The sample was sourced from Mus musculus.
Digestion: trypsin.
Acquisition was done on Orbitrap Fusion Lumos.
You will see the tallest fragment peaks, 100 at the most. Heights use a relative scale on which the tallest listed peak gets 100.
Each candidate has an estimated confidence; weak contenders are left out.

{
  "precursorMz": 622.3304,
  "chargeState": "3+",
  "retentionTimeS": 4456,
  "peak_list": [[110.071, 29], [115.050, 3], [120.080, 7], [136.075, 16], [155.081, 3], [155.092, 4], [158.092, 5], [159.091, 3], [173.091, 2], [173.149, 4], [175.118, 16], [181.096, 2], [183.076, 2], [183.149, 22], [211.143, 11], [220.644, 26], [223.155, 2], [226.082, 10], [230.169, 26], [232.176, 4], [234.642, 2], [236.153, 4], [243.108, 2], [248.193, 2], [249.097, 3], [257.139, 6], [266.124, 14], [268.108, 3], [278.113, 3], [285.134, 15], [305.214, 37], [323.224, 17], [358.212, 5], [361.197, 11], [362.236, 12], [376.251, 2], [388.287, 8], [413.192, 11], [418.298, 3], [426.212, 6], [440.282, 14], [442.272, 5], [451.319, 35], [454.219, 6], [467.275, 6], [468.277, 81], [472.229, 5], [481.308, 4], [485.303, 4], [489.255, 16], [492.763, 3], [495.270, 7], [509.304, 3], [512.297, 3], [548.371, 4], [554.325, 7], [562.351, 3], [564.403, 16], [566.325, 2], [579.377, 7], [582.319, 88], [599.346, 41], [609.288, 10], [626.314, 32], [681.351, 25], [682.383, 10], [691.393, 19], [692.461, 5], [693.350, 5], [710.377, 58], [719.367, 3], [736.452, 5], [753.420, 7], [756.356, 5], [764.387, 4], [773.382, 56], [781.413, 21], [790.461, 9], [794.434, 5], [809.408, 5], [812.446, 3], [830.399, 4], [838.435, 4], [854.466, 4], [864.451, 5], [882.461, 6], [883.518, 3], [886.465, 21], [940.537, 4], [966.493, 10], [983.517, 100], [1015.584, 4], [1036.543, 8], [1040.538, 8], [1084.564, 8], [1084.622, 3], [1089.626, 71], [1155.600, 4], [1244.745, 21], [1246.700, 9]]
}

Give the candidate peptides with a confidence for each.
[TMTpro]-YNQATPIFHQWR (confident)

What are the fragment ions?
110.071 [H immonium], 120.080 [F immonium], 136.075 [Y immonium], 155.081 [int(AT-H2O)], 158.092 [y1-NH3], 159.091 [W immonium], 173.091 [int(AT)], 175.118 [y1], 183.149 [int(PI-CO)], 211.143 [int(PI)], 243.108 [int(NQ)], 257.139 [int(FH-CO)], 266.124 [int(HQ)], 285.134 [int(FH)], 305.214 [cleaved tag], 358.212 [int(PIF)], 361.197 [y2], 413.192 [int(FHQ)], 440.282 [a1], 468.277 [b1], 472.229 [y3-NH3], 489.255 [y3], 495.270 [int(PIFH)], 554.325 [a2], 582.319 [b2], 609.288 [y4-NH3], 626.314 [y4], 682.383 [a3], 693.350 [b3-NH3], 710.377 [b3], 753.420 [a4], 756.356 [y5-NH3], 764.387 [b4-NH3], 773.382 [y5], 781.413 [b4], 809.408 [int(PIFHQW)], 854.466 [a5], 864.451 [b5-H2O], 882.461 [b5], 886.465 [y6], 966.493 [y7-NH3], 983.517 [y7], 1084.564 [y8], 1155.600 [y9]

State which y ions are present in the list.
y1, y2, y3, y4, y5, y6, y7, y8 and y9.

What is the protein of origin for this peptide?
Vasodilator-stimulated phosphoprotein (Vasp, P70460), residues 72 to 83.

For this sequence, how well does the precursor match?
The calculated m/z comes out at 622.3308, for an error of -0.6 ppm.